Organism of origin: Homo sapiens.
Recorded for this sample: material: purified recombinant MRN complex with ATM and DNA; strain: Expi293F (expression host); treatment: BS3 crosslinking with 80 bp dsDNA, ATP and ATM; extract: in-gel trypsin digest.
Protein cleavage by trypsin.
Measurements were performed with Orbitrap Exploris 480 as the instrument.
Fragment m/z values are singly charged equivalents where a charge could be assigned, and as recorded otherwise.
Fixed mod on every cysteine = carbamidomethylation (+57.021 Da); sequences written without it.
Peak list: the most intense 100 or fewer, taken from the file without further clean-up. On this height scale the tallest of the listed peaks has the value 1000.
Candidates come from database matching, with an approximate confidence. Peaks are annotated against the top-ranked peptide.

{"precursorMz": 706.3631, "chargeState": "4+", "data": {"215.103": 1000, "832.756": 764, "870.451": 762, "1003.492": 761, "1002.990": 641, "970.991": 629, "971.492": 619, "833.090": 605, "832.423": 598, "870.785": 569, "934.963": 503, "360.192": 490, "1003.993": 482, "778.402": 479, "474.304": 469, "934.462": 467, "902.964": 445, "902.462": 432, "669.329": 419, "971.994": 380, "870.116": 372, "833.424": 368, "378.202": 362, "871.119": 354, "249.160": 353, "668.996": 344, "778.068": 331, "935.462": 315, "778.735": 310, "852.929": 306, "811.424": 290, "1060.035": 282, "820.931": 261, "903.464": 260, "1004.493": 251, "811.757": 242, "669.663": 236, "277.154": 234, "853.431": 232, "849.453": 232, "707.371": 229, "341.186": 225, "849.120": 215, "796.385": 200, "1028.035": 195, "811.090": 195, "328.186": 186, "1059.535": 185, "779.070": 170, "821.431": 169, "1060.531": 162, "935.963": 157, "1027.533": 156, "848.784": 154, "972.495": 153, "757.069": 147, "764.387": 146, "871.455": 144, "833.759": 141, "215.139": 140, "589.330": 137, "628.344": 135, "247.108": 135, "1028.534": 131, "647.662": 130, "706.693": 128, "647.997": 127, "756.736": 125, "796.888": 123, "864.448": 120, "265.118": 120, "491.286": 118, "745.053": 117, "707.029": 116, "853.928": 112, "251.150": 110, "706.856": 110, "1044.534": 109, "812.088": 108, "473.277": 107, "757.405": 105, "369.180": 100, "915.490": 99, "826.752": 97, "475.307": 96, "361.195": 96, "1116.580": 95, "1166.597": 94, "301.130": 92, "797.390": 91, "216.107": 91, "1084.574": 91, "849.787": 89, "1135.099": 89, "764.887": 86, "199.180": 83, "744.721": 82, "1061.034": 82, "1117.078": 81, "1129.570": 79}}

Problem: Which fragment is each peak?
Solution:
ion	m/z
y4	474.30
y5 +D	589.33
y13++	796.39
y14++ +I	852.93
y15++ +Y	934.46
y16++ +H	1002.99
y16+++	669.00
y17++ +I	1059.54
y19++ +TL	1166.60
y19+++	778.07
y20+++ +Y	832.42
y21+++ +I	870.12
b2 +DV	215.10
b3 +I	328.19
y10-CH4SO	1129.57
y13-CH4SO++	764.39
y14-CH4SO++	820.93
y15-CH4SO++	902.46
y16-CH4SO++	970.99
y17-CH4SO++	1027.53
internal IYT-H2O	360.19
internal IYT	378.20
internal IYTL	491.29
b2 isotope	216.11
internal IYT-H2O isotope	361.20
y4 isotope	475.31
y16+++ isotope	669.33
y16+++ 2nd isotope	669.66
y13-CH4SO++ isotope	764.89
y19+++ isotope	778.40
y19+++ 2nd isotope	778.74
y19+++ 3rd isotope	779.07
y13++ isotope	796.89
y13++ 2nd isotope	797.39
y14-CH4SO++ isotope	821.43
y20+++ isotope	832.76
y20+++ 2nd isotope	833.09
y20+++ 3rd isotope	833.42
y14++ isotope	853.43
y14++ 2nd isotope	853.93
y21+++ isotope	870.45
y21+++ 2nd isotope	870.79
y21+++ 3rd isotope	871.12
y15-CH4SO++ isotope	902.96
y15-CH4SO++ 2nd isotope	903.46
y15++ isotope	934.96
y15++ 2nd isotope	935.46
y15++ 3rd isotope	935.96
y16-CH4SO++ isotope	971.49
y16-CH4SO++ 2nd isotope	971.99
y16-CH4SO++ 3rd isotope	972.50
y16++ isotope	1003.49
y16++ 2nd isotope	1003.99
y16++ 3rd isotope	1004.49
y17-CH4SO++ isotope	1028.04
y17-CH4SO++ 2nd isotope	1028.53
y17++ isotope	1060.04
y17++ 2nd isotope	1060.53
y17++ 3rd isotope	1061.03

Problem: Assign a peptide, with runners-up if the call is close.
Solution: DVIYTLIHYINQRPSCIM[+15.9949]DVSLR
Match confidence: high, 99%

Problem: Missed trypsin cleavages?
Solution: There are none.

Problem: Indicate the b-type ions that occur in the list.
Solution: b2 and b3.

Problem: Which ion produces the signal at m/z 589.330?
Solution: The annotation at m/z 589.330 is y5, which stands for the last 5 residues (DVSLR), charge 1+.

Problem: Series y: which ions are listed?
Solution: y4, y5, y13, y14, y15, y16, y17, y19, y20 and y21.